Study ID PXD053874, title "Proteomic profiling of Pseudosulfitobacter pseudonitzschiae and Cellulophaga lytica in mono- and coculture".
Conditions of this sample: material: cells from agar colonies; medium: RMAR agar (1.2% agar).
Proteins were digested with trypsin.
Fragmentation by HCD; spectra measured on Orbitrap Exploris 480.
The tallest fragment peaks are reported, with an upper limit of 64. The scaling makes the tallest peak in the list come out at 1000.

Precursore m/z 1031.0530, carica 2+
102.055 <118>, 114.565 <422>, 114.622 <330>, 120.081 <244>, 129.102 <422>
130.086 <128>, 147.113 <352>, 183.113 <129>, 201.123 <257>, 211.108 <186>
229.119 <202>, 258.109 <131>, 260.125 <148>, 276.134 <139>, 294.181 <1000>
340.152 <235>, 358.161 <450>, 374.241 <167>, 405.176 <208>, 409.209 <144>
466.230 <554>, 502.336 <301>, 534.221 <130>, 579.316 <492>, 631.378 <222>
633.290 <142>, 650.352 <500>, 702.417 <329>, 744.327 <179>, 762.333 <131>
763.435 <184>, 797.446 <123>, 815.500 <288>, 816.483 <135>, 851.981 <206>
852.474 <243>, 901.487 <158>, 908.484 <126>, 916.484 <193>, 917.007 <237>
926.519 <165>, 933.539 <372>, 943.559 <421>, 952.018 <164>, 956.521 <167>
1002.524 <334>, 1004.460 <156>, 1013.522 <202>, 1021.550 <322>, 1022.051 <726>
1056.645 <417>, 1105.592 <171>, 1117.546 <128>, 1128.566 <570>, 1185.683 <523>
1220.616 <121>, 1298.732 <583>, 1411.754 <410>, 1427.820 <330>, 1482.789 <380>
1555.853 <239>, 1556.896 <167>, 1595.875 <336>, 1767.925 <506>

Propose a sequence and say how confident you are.
SATIGGVVRDGDGIIALGDFK (0.99)

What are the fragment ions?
[(120.08, "imm. F"), (129.10, "y1-H2O"), (130.09, "y1-NH3"), (147.11, "y1"), (260.13, "b3"), (294.18, "y2"), (409.21, "y3"), (466.23, "y4"), (579.32, "y5"), (650.35, "y6"), (763.44, "y7"), (901.49, "y18^2+"), (933.54, "y9"), (952.02, "y19^2+"), (956.52, "b10"), (1022.05, "precursor-H2O^2+"), (1105.59, "y11"), (1128.57, "b12"), (1220.62, "y12"), (1411.75, "b15"), (1482.79, "b16"), (1595.88, "b17"), (1767.93, "b19")]
Likely also present: EVEFQELEIQLAEKNIK/2 at m/z 1030.55, with b2 229.12, b3 358.16, y3 374.24, y4 502.34, y5 631.38, b5 633.29, y6 702.42, b6 762.33, y7 815.50, y8 943.56, b8 1004.46, y9 1056.65, b9 1117.55, y10 1185.68, y12 1427.82